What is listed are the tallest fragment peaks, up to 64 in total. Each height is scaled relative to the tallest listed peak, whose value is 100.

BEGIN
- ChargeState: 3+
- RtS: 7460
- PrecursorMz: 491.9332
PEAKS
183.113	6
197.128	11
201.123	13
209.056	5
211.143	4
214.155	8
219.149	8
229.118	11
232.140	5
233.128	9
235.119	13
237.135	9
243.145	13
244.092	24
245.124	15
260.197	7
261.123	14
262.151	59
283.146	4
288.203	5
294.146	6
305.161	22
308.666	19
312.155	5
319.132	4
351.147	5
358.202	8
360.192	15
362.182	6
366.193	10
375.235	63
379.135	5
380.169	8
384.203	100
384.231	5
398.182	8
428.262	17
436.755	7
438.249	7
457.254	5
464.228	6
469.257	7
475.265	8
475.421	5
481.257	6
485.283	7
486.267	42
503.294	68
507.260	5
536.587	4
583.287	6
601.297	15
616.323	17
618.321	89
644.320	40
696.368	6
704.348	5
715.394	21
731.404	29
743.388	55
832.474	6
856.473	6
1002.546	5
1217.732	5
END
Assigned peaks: 262.151 = y2 +SR, 375.235 = y3 +L, 503.294 = y4 +Q, 618.321 = y5 +D, 731.404 = y6 +L, 384.203 = b3 +FVH, 481.257 = b4 +P, 644.320 = b5 +Y, 743.388 = b6 +V, 856.473 = b7 +L, 245.124 = y2-NH3, 485.283 = y4-H2O, 243.145 = y4-H2O 2+, 601.297 = y5-NH3, 366.193 = b3-H2O, 219.149 = a2, 616.323 = a5, 715.394 = a6, 183.113 = int(LS-H2O), 201.123 = int(LS), 229.118 = int(LD), 233.128 = int(PY-CO), 235.119 = int(HP), 237.135 = int(VH), 244.092 = int(DQ), 261.123 = int(PY), 360.192 = int(PYV), 398.182 = int(HPY)
Assignment: FVHPYVLDQLSR (prob. 99%)
Mods: none; Error: +0.1 ppm; Share of listed intensity explained: 72%; Protein's organism: Chlorobaculum tepidum; Order not fixed by the main ion series: F1-H3, S11-R12

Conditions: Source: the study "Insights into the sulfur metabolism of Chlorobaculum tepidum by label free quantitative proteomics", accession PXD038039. The sample derives from Chlorobaculum tepidum TLS. Experimental condition: material: whole cell lysate; time: 20 hours post incubation. Proteins were digested with trypsin. Fragment ions were generated by HCD.